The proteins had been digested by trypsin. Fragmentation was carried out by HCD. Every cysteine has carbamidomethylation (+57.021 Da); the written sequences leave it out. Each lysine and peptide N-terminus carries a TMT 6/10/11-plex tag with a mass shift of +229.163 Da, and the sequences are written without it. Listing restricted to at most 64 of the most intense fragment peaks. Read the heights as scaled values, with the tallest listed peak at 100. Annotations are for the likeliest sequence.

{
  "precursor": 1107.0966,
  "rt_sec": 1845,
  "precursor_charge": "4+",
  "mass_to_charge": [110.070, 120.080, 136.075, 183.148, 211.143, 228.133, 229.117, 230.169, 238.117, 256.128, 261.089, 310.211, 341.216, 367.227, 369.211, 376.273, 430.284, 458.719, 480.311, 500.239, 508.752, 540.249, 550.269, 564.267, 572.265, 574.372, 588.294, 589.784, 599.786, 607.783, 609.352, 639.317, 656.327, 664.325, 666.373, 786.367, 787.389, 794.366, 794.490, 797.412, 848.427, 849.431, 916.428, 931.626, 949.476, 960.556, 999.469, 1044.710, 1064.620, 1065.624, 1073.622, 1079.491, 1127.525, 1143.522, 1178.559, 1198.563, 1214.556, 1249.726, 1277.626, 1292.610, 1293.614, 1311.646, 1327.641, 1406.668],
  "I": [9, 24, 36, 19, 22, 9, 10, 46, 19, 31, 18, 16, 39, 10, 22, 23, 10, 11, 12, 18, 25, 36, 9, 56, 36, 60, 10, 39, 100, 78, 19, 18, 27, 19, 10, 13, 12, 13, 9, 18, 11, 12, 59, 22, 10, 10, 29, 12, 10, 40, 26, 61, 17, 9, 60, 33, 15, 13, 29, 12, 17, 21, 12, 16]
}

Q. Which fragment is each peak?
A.
376.273,y1+ +K
574.372,y3+ +PT
931.626,y4+ +K
1044.710,y5+ +L
960.556,y12++
1065.624,y14++ +PI
1249.726,y18++
367.227,b1+ +H
480.311,b2+ +L
609.352,b3+ +E
666.373,b4+ +G
797.412,b5+ +M
999.469,b7+ +SD
500.239,b7++
1127.525,b8+ +Q
564.267,b8++
1198.563,b9+ +A
599.786,b9++
1311.646,b10+ +I
656.327,b10++
794.366,b12++ +M[Oxidation]E
238.117,int PTG-H2O
256.128,int PTG
310.211,int PIV
341.216,int LNL
369.211,int LPTG
110.070,immonium H
136.075,immonium Y
230.169,tag ion

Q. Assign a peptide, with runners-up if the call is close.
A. HLEGMSDQAIM[Oxidation]ELNLPTGIPIVYELNQELKPTK
ID confidence: very likely

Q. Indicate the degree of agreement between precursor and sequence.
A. Calculated m/z 1107.1059 implies an error of -8.4 ppm.

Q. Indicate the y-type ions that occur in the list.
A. y1, y3, y4, y5, y12, y14 and y18.

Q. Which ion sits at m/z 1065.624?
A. Peak at m/z 1065.624, assigned y14++: the last 14 residues (PIVYELNQELKPTK), charge 2+.

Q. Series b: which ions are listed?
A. b1, b2, b3, b4, b5, b7, b8, b9, b10 and b12.